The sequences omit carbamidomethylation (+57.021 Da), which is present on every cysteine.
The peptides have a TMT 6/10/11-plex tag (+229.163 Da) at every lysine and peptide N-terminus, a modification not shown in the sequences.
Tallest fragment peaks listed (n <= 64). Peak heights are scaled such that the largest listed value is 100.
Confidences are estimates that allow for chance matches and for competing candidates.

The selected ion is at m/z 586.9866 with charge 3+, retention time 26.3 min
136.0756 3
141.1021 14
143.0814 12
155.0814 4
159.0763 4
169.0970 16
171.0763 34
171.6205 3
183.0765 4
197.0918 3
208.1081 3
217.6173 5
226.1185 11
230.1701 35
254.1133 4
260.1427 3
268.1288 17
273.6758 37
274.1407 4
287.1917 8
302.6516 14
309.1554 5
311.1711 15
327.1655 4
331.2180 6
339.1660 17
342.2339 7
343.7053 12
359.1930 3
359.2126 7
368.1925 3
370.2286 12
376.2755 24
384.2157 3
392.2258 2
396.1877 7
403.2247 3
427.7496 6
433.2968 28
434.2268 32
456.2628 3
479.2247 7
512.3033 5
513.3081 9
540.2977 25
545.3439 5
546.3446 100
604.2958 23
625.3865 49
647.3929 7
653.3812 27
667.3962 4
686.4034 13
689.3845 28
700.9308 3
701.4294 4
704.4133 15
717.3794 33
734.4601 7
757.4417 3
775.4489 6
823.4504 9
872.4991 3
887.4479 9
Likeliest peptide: GM(ox)P(ox)GLP(ox)GPAGTP(ox)GK [fair]
Assignments: 141.10 = internal-PA-CO | 143.08 = internal-P(ox)G-CO | 155.08 = internal-GP | 159.08 = internal-GT | 169.10 = internal-PA | 171.08 = internal-P(ox)G | 226.12 = internal-GPA | 230.17 = cleaved tag | 268.13 = internal-P(ox)GP | 273.68 = y3 2+ | 287.19 = b1 | 327.17 = internal-PAGT | 339.17 = internal-P(ox)GPA | 343.71 = y5-H2O 2+ | 370.23 = b2-CH4SO | 376.28 = y1 | 396.19 = internal-P(ox)GPAG | 427.75 = y7-H2O 2+ | 433.30 = y2 | 434.23 = b2 | 456.26 = y8-H2O 2+ | 540.30 = b4-CH4SO | 546.34 = y3 | 604.30 = b4 | 647.39 = y4 | 653.38 = b5-CH4SO | 686.40 = y5-H2O | 689.38 = a5 | 704.41 = y5 | 717.38 = b5 | 757.44 = y6-H2O | 775.45 = y6 | 823.45 = b7-CH4SO | 872.50 = y7 | 887.45 = b7

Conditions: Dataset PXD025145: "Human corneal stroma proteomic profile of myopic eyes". Species sampled: Homo sapiens. Cross-sectional case-control study comparing the corneal stroma proteome of eyes with low versus high myopia, using lenticules removed during small incision lenticule extraction surgery. Nine eyes per group were pooled into three mixtures per group, labelled with TMT and analysed together in one multiplex split into fractions; key proteins were validated by PRM. Recorded for this sample: run type: fraction series; material: corneal stroma tissue (surgical lenticule); clinical group: myopia; tmt channels: low myopia (3 pools) and high myopia (3 pools); fraction: fraction 8. Cleavage enzyme: trypsin. The peptide ions were fragmented by HCD; the mass spectrometer was Q Exactive.